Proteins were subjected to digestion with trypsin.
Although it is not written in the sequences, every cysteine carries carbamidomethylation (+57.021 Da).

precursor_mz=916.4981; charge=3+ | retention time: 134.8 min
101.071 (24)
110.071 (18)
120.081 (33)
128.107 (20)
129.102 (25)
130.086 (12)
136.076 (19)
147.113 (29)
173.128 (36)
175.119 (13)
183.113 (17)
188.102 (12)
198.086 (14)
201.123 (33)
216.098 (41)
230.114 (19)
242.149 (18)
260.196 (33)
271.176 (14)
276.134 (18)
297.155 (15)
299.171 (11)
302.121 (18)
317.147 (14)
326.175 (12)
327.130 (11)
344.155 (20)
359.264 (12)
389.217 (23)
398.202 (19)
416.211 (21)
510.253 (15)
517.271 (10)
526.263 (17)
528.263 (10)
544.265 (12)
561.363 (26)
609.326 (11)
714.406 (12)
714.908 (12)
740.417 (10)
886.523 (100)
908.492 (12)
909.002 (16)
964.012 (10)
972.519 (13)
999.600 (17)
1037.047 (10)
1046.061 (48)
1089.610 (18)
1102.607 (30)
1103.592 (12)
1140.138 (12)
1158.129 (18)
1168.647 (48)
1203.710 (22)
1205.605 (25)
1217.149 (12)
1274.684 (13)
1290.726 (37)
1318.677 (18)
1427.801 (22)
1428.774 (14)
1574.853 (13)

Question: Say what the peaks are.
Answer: 101.07 [Q immonium]; 110.07 [H immonium]; 120.08 [F immonium]; 129.10 [y1-18]; 130.09 [y1-17]; 147.11 [y1]; 173.13 [a2]; 183.11 [b2-18]; 188.10 [internal TN-28]; 198.09 [internal TN-18]; 201.12 [b2]; 216.10 [internal TN]; 230.11 [internal TQ]; 242.15 [internal QI]; 260.20 [y2]; 276.13 [internal FQ]; 297.16 [b3-18]; 317.15 [internal TNT]; 344.16 [internal NTQ]; 359.26 [y3]; 389.22 [internal QIF]; 398.20 [b4-18]; 416.21 [b4]; 526.26 [b5-18]; 528.26 [internal PLDTT]; 544.27 [b5]; 561.36 [y5]; 714.41 [y13(2+)]; 714.91 [y13(2+) isotope]; 886.52 [y8]; 908.49 [y16(2+)]; 964.01 [y17-17(2+)]; 972.52 [y17(2+)]; 999.60 [y9]; 1037.05 [y18-18(2+)]; 1046.06 [y18(2+)]; 1102.61 [y19(2+)]; 1158.13 [y20-17(2+)]; 1203.71 [y11]; 1217.15 [y21(2+)]; 1290.73 [y12]; 1427.80 [y13]; 1574.85 [y14]

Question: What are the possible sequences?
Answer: VTNTQIFQLQFHSGFIPLDTTVLK (confident, 99%)

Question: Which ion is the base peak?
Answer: It is y8 at m/z 886.523: the last 8 residues (PLDTTVLK), charge 1+.